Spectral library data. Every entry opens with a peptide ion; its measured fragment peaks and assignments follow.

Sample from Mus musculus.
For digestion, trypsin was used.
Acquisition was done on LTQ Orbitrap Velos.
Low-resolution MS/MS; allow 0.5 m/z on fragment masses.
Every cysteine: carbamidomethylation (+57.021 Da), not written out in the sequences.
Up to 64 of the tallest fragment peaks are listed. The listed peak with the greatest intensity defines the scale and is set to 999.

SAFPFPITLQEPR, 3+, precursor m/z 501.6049
163.07 59
175.05 35 y1
177.10 41
177.95 53
183.16 39
191.14 38
210.21 53
213.19 39
215.10 51
226.03 70
227.17 102
228.19 34
229.13 39
233.05 67
239.25 160
241.12 45
242.22 97
245.10 34
246.34 47
247.11 39
249.22 82
261.22 122
269.15 104
272.29 135 y2
283.19 113
306.23 144 b3
324.22 113 b6++
357.31 131
371.37 220
380.43 154
401.24 313 y3
442.65 429
455.08 278
456.15 314
457.98 289
465.14 325
466.13 446
529.17 846 y4
530.30 264 y4 iso1
550.08 276 b5
551.22 221
590.40 190 y10-H2O++
599.35 999 y10++
600.34 339
642.34 223 y5
647.36 258 b6
660.68 172
663.73 230
672.98 715 y11++
703.30 154
743.37 280 y6
755.20 77
756.66 122
760.44 116 b7
761.43 81
781.50 63
801.29 59
856.94 34
861.54 81 b8
862.57 109
869.60 112
887.73 36
953.66 75 y8
974.68 34 b9
How sure: 99%

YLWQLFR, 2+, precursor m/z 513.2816
159.12 21 Imm-W
175.13 11 y1
191.29 12
219.10 13
221.12 23
248.39 22
249.19 256 a2
250.26 25
277.17 173 b2
278.21 40
303.38 58
356.34 17
366.64 26
367.28 33
375.46 134 y5++
416.33 103
418.31 55 y3-NH3
456.66 47
460.42 50
463.31 78 b3
464.57 50
562.52 40
563.35 212 y4
564.33 86 y4 iso1
591.45 116 b4
624.08 64
645.06 68
662.47 87
675.35 121
676.35 61
694.46 62
723.18 39
749.49 999 y5
750.53 333 y5 iso1
788.51 41
789.48 24
807.62 33
808.61 20
851.56 39 b6
862.70 13
863.58 11
912.58 31
913.48 29
946.57 18
How sure: 98%